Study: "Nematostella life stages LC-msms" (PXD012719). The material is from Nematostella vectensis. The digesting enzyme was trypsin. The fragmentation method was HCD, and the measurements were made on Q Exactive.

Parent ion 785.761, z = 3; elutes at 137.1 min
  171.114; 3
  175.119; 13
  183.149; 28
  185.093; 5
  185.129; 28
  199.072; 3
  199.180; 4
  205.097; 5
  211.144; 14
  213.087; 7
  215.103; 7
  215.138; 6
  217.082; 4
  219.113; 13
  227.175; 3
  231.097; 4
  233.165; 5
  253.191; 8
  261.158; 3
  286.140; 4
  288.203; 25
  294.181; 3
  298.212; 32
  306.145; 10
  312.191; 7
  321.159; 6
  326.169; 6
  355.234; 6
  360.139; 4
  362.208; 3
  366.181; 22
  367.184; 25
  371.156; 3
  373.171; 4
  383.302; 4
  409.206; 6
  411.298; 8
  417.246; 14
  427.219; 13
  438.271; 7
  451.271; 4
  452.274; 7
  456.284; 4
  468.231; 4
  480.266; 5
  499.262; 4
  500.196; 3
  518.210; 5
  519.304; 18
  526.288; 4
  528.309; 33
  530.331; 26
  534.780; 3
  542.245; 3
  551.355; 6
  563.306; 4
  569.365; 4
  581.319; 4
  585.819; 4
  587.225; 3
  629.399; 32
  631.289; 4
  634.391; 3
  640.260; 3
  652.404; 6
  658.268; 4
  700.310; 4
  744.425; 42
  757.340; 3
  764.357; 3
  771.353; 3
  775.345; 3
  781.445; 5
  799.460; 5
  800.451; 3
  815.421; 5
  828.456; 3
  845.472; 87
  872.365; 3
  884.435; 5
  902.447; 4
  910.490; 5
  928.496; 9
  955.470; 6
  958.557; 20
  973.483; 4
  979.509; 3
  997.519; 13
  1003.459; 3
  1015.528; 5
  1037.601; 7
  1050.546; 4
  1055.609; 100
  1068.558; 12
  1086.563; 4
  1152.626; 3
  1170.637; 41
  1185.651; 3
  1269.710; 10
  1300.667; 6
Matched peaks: 175.12 = y1 +R; 288.20 = y2 +L; 417.25 = y3 +E; 530.33 = y4 +I; 629.40 = y5 +V; 744.43 = y6 +D; 845.47 = y7 +T; 958.56 = y8 +L; 1055.61 = y9 +P; 528.31 = y9 2+; 1170.64 = y10 +D; 585.82 = y10 2+; 1269.71 = y11 +V; 185.13 = b2 +IA; 298.21 = b3 +I; 411.30 = b4 +L; 569.37 = b6 +GT; 799.46 = b8 +TE; 928.50 = b9 +E; 1015.53 = b10 +S; 1086.56 = b11 +A; 1300.67 = b13 +VD; 1037.60 = y9-H2O; 519.30 = y9-H2O 2+; 1152.63 = y10-H2O; 551.36 = b6-H2O; 652.40 = b7-H2O; 781.45 = b8-H2O; 910.49 = b9-H2O; 997.52 = b10-H2O; 1068.56 = b11-H2O; 383.30 = a4; 171.11 = internal-LG; 183.15 = internal-PL-CO; 185.09 = internal-DP-CO; 199.07 = internal-ES-H2O; 199.18 = internal-IL-CO; 211.14 = internal-PL; 213.09 = internal-DP; 215.10 = internal-VD; 215.14 = internal-LT; 217.08 = internal-ES; 227.18 = internal-IL; 231.10 = internal-TE; 286.14 = internal-AVD; 294.18 = internal-PLT-H2O; 312.19 = internal-PLT; 326.17 = internal-DPL; 355.23 = internal-AILG; 360.14 = internal-TEE; 373.17 = internal-SAVD; 427.22 = internal-DPLT; 526.29 = internal-PLTDV
Proposed sequence: IAILGTTEESAVDPLTDVIELR (prob. 0.99)
Mods: none; Monoisotopic mass: 2354.2581 Da; Backbone bonds with an ion: 18 of 21; Observed mass: 2354.261 Da; Specificity: one end was not made by the enzyme; Residues whose order the peaks leave open: I1-A2, G5-T6, T7-E8